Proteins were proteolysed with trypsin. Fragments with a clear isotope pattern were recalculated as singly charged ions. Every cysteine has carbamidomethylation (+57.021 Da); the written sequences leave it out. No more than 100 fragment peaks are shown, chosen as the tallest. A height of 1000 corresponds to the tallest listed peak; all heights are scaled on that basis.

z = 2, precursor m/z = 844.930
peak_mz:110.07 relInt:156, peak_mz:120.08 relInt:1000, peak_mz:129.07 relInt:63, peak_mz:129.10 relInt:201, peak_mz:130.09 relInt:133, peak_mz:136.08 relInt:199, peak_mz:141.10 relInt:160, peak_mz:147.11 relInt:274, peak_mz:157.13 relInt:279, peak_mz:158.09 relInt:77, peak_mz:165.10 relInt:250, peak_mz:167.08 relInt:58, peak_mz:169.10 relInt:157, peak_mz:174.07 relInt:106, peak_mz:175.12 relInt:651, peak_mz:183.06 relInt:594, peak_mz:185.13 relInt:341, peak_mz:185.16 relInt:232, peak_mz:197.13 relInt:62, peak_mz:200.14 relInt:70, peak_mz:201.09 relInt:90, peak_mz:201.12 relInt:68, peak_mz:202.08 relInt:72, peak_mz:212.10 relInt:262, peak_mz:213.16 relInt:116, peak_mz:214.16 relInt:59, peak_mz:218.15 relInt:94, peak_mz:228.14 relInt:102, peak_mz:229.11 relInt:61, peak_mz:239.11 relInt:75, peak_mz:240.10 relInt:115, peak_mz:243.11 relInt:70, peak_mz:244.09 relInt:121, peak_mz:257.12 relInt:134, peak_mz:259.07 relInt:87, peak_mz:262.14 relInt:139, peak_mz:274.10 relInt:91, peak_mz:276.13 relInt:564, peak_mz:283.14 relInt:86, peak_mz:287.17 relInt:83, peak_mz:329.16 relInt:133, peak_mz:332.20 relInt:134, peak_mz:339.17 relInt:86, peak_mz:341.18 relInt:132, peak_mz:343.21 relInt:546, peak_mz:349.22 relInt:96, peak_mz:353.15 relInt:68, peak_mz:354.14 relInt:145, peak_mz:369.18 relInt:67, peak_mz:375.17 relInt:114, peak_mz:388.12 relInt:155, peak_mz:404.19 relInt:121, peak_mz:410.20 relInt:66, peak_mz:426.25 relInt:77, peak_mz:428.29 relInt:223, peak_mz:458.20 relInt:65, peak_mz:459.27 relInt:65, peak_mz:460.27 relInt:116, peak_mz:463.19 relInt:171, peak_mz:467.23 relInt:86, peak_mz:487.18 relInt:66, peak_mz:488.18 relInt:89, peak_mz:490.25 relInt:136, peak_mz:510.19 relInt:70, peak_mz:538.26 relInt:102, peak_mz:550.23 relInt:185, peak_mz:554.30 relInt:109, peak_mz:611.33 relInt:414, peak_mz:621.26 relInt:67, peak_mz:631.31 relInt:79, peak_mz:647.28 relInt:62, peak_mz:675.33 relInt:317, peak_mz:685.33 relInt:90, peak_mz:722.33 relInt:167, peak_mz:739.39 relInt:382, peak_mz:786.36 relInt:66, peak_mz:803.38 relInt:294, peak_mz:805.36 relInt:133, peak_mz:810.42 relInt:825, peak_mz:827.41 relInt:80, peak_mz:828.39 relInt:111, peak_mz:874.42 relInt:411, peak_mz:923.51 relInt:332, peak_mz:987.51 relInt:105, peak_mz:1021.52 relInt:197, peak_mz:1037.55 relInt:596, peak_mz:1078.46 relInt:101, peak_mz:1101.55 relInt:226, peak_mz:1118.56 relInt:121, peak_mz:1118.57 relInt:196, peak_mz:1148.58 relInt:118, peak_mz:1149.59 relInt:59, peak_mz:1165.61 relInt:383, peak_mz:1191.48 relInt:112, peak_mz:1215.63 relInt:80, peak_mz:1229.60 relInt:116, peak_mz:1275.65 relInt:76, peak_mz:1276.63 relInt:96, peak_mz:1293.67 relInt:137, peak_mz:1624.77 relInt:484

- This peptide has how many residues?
  Length: 15 residues.

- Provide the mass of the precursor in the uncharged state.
  Using (m/z − 1.00728) × 2, the mass is 1687.845 Da.

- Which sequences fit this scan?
  ALFQQNLAQGQM[Oxidation]PAR (confident)

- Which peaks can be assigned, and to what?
  y1 +R	175.12
y3 +PA	343.21
y4 +M[Oxidation]	490.25
y6 +GQ	675.33
y7 +Q	803.38
y8 +A	874.42
y9 +L	987.51
y10 +N	1101.55
y11 +Q	1229.60
b2 +AL	185.13
b3 +F	332.20
y1-17	158.09
y5-64	554.30
y6-64	611.33
y7-64	739.39
y7-17	786.36
y8-64	810.42
y9-64	923.51
y10-64	1037.55
y11-64	1165.61
y12-64	1293.67
b6-17	685.33
a2	157.13
int(AQG)	257.12
int(FQQ)	404.19
immonium F	120.08